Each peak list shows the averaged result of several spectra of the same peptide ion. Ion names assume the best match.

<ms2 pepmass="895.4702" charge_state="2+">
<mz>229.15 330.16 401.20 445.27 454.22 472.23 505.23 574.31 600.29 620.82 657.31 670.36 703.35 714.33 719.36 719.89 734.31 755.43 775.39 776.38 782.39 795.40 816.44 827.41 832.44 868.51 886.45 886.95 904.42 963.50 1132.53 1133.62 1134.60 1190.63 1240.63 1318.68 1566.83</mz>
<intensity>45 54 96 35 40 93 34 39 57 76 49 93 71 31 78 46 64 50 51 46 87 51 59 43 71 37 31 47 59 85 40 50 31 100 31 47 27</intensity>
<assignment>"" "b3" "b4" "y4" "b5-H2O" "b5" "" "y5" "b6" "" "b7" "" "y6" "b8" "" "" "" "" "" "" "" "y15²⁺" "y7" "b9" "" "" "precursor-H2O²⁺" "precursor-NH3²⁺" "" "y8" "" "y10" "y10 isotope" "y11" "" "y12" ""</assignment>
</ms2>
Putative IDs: {"SIEAAQGGLFLEELNAK": "very high"}
Modifications: none
Formula: C79H128N20O27
Calculated monoisotopic mass: 1788.9258 Da
Backbone bonds with an ion: 12 of 16

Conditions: Organism(s): Zea mays. The data were collected using CID fragmentation.